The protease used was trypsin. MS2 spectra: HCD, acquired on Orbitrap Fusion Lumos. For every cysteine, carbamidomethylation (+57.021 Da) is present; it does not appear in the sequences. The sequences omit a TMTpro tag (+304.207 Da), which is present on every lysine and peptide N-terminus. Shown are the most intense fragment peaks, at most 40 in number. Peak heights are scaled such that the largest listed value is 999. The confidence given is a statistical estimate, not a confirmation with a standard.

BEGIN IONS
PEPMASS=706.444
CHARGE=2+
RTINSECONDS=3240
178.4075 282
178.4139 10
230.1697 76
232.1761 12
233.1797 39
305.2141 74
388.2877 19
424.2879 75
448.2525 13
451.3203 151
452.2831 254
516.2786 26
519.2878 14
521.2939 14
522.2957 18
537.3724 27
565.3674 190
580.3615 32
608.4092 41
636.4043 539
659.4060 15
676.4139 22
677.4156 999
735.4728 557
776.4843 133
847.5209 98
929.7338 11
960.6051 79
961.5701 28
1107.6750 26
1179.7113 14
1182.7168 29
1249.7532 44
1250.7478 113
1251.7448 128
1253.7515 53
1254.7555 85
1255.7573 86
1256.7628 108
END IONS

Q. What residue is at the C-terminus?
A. Lysine (K)

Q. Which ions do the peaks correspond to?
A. 451.3203 y1 | 580.3615 y2 | 677.4156 y3 | 776.4843 y4 | 847.5209 y5 | 960.6051 y6 | 452.2831 b1 | 565.3674 b2 | 636.4043 b3 | 735.4728 b4 | 961.5701 b6 | 659.4060 y3-H2O | 424.2879 a1 | 537.3724 a2 | 608.4092 a3 | 305.2141 intact tag

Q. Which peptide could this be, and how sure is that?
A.
1. FLAVPEK (0.99)